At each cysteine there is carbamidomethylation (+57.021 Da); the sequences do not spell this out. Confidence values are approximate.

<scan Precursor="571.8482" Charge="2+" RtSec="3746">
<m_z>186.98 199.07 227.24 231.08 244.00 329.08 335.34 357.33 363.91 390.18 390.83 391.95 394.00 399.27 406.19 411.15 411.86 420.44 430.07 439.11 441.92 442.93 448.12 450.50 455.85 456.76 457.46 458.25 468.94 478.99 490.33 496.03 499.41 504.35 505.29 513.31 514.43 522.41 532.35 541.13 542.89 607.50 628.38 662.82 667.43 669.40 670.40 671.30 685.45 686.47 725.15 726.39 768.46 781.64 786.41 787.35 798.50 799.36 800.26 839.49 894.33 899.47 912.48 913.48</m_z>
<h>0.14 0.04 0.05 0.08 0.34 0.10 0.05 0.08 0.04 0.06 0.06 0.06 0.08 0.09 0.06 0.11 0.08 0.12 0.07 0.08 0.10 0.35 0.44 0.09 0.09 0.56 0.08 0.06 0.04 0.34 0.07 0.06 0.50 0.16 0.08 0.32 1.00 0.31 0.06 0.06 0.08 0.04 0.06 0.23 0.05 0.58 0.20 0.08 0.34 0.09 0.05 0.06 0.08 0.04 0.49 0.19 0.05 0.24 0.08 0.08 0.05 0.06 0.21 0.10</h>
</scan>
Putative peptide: DAGLTGRKIIV (prob. 99%)
Mods: none; Molecular formula: C50H91N15O15; Theoretical neutral mass: 1141.6819 Da; Precursor error: -0.1 ppm; Matched intensity: 50%; Backbone bonds with an ion: 10 of 10; Precursor neutral mass: 1141.682 Da; Residues whose order the peaks leave open: none
Assignments:
  231.08 y2
  628.38 y5
  685.45 y6
  786.41 y7
  899.47 y8
  450.50 y8²⁺
  478.99 y9²⁺
  514.43 y10²⁺
  186.98 b2
  244.00 b3
  671.30 b7
  799.36 b8
  912.48 b9
  456.76 b9²⁺
  513.31 b10²⁺
  667.43 y6-H2O
  768.46 y7-H2O
  329.08 a4
  686.47 y6+i
  787.35 y7+i
  800.26 b8+i
  913.48 b9+i

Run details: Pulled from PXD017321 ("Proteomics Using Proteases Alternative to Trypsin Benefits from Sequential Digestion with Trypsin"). This sample is of Schizosaccharomyces pombe OY26 origin. The sample: strain: oy26; material: whole cell lysate; extract: in-gel digest with AspN. The digesting enzyme was Asp-N. MS/MS on LTQ Orbitrap Elite, fragmentation by CID. The fragment scans are low resolution (about ±0.5 m/z).